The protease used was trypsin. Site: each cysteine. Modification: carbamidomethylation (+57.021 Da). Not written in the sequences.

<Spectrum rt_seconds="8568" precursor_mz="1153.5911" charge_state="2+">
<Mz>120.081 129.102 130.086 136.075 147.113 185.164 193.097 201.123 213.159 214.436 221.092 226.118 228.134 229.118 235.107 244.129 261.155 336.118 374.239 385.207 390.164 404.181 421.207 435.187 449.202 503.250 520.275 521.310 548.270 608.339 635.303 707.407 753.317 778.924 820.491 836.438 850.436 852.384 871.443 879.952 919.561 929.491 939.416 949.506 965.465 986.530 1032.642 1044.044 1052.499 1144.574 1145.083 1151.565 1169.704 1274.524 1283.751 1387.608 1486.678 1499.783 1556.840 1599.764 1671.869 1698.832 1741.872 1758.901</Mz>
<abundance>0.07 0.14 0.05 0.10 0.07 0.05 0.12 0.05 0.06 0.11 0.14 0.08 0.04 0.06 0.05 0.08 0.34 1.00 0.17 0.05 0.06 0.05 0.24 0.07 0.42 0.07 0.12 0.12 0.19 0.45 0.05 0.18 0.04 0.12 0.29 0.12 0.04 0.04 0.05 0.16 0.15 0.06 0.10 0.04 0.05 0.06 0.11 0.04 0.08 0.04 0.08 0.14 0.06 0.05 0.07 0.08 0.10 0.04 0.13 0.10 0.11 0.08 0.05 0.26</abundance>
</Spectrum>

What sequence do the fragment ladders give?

Precursor m/z 1153.5911, charge 2+, neutral mass 2305.168 Da.

y ions: C-terminus first, starting mass water plus a proton (19.018):
y1 147.113: +128.095 = K
y2 261.155: +114.042 = N
y3 374.239: +113.084 = L/I
y4 521.310: +147.071 = F
y5 608.339: +87.029 = S
y6 707.407: +99.068 = V
y7 820.491: +113.084 = L/I
y8 919.561: +99.070 = V
y9 1032.642: +113.081 = L/I
y10 1169.704: +137.062 = H
y11 1283.751: +114.047 = N
y? 1556.840: +273.089 = residues left unassigned
y? 1671.869: +115.029 = perhaps D
y? 1758.901: +87.032 = S
Spacing between the final y ion and MH+: 547.27 = residues left unassigned

The b series goes from the N-terminus, and its starting value is a proton (1.007):
b2 221.092: +220.085 = perhaps G + Y (order unknown)
b3 336.118: +115.026 = D
b4 449.202: +113.084 = L/I
b5 548.270: +99.068 = V
b6 635.303: +87.033 = S
b? 1274.524: +639.221 = residues left unassigned
b? 1387.608: +113.084 = L/I
b? 1486.678: +99.070 = V
b? 1599.764: +113.086 = L/I
b? 1698.832: +99.068 = V

Sequence with mass gaps: [220.085 Da]DLVS[115.029 Da][273.089 Da]NHLVLVSFLNK. Any L could be I.

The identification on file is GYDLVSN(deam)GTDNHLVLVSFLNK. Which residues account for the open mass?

220.085: GY, 220.085 by calculation
115.029: N(deam), 115.027 by calculation
273.089: GTD, 273.096 by calculation
The peptide's calculated mass is 2305.159 Da.

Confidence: very high
What each peak is:
120.081: immonium F
129.102: y1-H2O
130.086: y1-NH3
136.075: immonium Y
147.113: y1
185.164: int LV-CO
193.097: a2
201.123: int DL-CO
213.159: int LV
221.092: b2
228.134: int LN
229.118: int DL
235.107: int SF
244.129: y2-NH3
261.155: y2
336.118: b3
374.239: y3
421.207: a4
449.202: b4
520.275: a5
521.310: y4
548.270: b5
608.339: y5
635.303: b6
707.407: y6
778.924: y14^2
820.491: y7
836.438: y15^2
871.443: y16-NH3^2
879.952: y16^2
919.561: y8
929.491: y17^2
1032.642: y9
1144.574: precursor-H2O^2
1145.083: precursor-H2O^2 M+1
1169.704: y10
1274.524: b12
1283.751: y11
1387.608: b13
1486.678: b14
1556.840: y14
1599.764: b15
1671.869: y15
1698.832: b16
1741.872: y16-NH3
1758.901: y16